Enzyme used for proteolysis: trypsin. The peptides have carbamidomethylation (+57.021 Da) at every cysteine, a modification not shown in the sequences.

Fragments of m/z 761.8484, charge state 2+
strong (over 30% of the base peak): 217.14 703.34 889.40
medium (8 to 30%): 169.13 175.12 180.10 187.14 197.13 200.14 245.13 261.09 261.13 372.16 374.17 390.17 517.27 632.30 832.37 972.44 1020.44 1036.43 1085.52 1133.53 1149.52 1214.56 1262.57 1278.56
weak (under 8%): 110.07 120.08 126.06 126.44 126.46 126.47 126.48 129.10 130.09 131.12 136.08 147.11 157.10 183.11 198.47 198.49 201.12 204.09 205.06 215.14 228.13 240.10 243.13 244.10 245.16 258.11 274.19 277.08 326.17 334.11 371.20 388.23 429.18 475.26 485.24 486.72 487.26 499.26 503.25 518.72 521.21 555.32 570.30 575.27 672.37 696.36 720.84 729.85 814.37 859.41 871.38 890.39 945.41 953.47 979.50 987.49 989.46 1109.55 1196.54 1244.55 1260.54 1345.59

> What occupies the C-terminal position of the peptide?
It is arginine (R).

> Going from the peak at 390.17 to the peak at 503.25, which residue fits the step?
With a residue mass of 113.08, leucine or isoleucine (L/I) matches the gap of 113.08.

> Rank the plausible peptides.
{"IM(+15.99)ELMGEADENVR": 0.99}

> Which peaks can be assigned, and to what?
175.12 (y1); 197.13 (b2-CH4SO); 215.14 (int. EL-CO); 217.14 (int. LM-CO); 240.10 (int. GEA-H2O); 243.13 (int. EL); 245.13 (int. LM); 258.11 (int. GEA); 261.13 (b2); 274.19 (y2); 277.08 (int. M(+15.99)E); 326.17 (b3-CH4SO); 371.20 (y3-NH3); 372.16 (b3-H2O); 374.17 (int. ELM); 388.23 (y3); 390.17 (b3); 475.26 (a4); 485.24 (b4-H2O); 499.26 (y4-H2O); 503.25 (b4); 517.27 (y4); 521.21 (int. M(+15.99)ELM); 570.30 (b5-CH4SO); 632.30 (y5); 703.34 (y6); 729.85 (p-CH4SO++); 814.37 (y7-H2O); 832.37 (y7); 889.40 (y8); 1020.44 (y9); 1133.53 (y10); 1244.55 (y11-H2O); 1262.57 (y11)

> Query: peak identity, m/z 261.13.
The ion b2 gives the peak at m/z 261.13; it corresponds to the first 2 residues (IM), charge 1+.

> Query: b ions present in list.
b2, b3 and b4.

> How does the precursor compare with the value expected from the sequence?
Expected m/z 761.8474; deviation +1.3 ppm.